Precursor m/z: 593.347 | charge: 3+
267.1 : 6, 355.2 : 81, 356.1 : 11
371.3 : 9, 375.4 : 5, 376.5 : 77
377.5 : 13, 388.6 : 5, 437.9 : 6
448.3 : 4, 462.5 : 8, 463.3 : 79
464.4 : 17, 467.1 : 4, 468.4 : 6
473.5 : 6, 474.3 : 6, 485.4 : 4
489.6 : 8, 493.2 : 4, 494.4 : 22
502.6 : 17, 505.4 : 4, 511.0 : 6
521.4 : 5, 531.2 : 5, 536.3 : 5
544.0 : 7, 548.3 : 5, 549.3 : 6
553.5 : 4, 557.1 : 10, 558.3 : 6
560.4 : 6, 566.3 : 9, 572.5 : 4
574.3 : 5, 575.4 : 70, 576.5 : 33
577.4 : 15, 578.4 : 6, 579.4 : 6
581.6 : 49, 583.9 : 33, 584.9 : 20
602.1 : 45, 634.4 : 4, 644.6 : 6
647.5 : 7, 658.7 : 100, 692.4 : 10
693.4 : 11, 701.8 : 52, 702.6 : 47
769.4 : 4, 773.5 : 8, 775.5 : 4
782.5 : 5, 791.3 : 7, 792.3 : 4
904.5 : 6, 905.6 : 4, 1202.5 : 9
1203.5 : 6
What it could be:
  LTTDFNVIVQALSK[+229.1629] (0.99)
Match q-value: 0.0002; Stretches of unproven order: L1-T2, T3-N6
Peak annotations: y1 376.5; y1 13C 377.5; y6^2 437.9; y2 463.3; y2 13C 464.4; y7^2 494.4; b9^2 502.6; y8^2 544.0; b5-H2O 560.4; b10^2 566.3; y3 576.5; y3 13C 577.4; b11^2 602.1; y4 647.5; b12^2 658.7; b6 692.4; b13^2 701.8; b7-H2O or y12-H2O^2 773.5; y12^2 782.5; b7 791.3; b7 13C 792.3; b8 904.5; b8 13C 905.6

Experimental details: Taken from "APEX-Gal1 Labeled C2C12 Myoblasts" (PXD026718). Organism: Mus musculus. The study looks for cell-surface interaction partners of the glycan binding protein galectin-1 in mouse myoblasts, since these interactions influence myogenic differentiation. A proximity labeling (APEX) galectin-1 construct biotinylated nearby proteins, which were enriched on streptavidin and quantified by TMT-multiplexed LC-MS/MS. Lysate methanol-precipitated, dissolved in urea, reduced with TCEP, alkylated with iodoacetamide, biotinylated proteins enriched on streptavidin beads, trypsin digested, TMT labeled and pooled; EASY PepMap RSLC C18 nanoLC on Orbitrap Fusion Tribrid. Experimental condition: strain: C2C12; material: myoblast cells; treatment: APEX-galectin-1 proximity labeling; extract: streptavidin enrichment of biotinylated proteins. The digesting enzyme was trypsin. Fragment spectra were generated by CID and measured on Orbitrap Fusion. Fragment m/z values are accurate only to about 0.5.